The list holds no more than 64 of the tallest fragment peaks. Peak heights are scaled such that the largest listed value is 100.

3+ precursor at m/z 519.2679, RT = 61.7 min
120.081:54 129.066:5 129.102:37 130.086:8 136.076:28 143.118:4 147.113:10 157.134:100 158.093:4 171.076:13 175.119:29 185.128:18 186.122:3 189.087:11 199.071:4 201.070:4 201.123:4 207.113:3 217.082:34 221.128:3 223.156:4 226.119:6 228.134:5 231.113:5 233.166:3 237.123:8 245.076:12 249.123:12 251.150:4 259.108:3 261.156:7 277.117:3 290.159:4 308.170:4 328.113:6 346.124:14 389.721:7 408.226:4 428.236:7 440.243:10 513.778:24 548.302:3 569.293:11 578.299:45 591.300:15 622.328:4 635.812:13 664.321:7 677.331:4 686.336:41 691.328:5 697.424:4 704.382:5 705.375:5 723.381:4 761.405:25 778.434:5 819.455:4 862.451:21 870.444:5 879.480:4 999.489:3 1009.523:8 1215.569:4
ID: AITDEFTGLYNRR, probability 99%
Modifications: none
Formula: C68H106N20O22
Precursor mass error: +1.8 ppm
Cleavages seen: 7 of 12
From protein: diguanylate cyclase (TDE_2725, Q73J51)
Location: 162-174
Protein's organism: Treponema denticola
Measured neutral mass: 1554.782 Da
Stretches of unproven order: A1-I2, G8-R12
Identified fragments: 120.081 (immonium F), 136.076 (immonium Y), 157.134 (a2), 158.093 (y1-NH3), 175.119 (y1), 185.128 (b2), 189.087 (int. TD-CO), 199.071 (int. TD-H2O), 217.082 (int. TD), 221.128 (int. FT-CO), 231.113 (int. FT-H2O), 245.076 (int. DE), 249.123 (int. FT), 259.108 (int. EF-H2O), 277.117 (int. EF), 328.113 (int. TDE-H2O), 346.124 (int. TDE), 389.721 (y6 2+), 428.236 (y3-NH3), 440.243 (y7 2+), 513.778 (y8 2+), 569.293 (y9-H2O 2+), 578.299 (y9 2+), 591.300 (y4-NH3), 635.812 (y10 2+), 677.331 (y11-H2O 2+), 686.336 (y11 2+), 704.382 (y5-NH3), 761.405 (y6-NH3), 778.434 (y6), 862.451 (y7-NH3), 879.480 (y7), 1009.523 (y8-NH3)

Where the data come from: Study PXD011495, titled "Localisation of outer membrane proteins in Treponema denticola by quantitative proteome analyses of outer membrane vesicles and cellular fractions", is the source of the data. Species of origin: Treponema denticola ATCC 35405. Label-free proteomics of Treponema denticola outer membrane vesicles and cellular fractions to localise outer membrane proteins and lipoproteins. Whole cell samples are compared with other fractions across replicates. SDS-PAGE for 6 min, in-gel trypsin digestion, Orbitrap (Q Exactive) LC-MS/MS, label-free quantification with MaxQuant. Digest: trypsin. The instrument used was Q Exactive.